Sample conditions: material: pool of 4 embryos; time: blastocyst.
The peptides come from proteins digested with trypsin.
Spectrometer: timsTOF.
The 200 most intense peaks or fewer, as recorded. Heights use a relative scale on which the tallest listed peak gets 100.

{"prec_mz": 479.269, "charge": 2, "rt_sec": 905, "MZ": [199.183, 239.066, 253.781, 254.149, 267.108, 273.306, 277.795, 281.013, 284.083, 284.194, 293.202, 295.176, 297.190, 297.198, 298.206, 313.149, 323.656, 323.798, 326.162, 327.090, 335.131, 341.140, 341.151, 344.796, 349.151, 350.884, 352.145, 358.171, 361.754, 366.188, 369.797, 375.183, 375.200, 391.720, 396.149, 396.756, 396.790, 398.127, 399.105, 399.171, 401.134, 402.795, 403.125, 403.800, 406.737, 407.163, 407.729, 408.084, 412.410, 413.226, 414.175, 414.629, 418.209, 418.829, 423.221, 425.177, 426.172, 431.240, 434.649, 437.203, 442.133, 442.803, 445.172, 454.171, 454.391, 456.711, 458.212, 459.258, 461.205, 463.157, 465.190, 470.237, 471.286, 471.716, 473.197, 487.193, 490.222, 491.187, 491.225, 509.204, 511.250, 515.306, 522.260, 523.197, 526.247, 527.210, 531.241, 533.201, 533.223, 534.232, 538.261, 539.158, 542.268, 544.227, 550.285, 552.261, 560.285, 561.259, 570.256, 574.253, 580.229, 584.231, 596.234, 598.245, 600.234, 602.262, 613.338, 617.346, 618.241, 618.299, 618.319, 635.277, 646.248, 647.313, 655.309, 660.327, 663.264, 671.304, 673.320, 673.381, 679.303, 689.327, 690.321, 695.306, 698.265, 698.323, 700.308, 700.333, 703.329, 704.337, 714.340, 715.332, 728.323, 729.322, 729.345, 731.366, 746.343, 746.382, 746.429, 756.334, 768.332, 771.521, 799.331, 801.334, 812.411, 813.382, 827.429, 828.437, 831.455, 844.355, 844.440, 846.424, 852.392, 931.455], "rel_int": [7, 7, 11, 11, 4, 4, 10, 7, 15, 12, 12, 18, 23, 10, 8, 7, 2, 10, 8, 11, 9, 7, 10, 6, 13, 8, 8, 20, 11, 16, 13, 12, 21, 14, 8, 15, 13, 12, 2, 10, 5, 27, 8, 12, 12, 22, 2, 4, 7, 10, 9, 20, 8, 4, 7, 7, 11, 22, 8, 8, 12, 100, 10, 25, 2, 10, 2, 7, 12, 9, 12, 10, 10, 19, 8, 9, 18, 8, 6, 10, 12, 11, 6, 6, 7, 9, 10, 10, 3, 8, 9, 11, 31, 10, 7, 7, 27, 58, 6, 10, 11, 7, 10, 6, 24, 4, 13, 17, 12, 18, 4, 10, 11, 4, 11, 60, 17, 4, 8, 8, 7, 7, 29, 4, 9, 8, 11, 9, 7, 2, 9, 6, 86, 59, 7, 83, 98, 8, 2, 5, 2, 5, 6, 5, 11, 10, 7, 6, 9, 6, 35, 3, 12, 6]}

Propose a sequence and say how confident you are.
ILAVADNNK
Posterior probability: 99%

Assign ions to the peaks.
mz,ion
199.183,a2+
298.206,b3+
358.171,y3-NH3+
366.188,y7++
375.200,y3+
473.197,y4-NH3+
490.222,y4+
491.225,y4+ isotope
544.227,y5-NH3+
561.259,y5+
660.327,y6+
714.340,y7-NH3+
731.366,y7+
827.429,y8-NH3+
828.437,y8-NH3+ isotope
844.440,y8+

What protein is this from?
Plastin-1 (PLS1, A6H742), residues 59 to 67.

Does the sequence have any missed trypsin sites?
None were missed.

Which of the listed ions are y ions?
y3, y4, y5, y6, y7 and y8.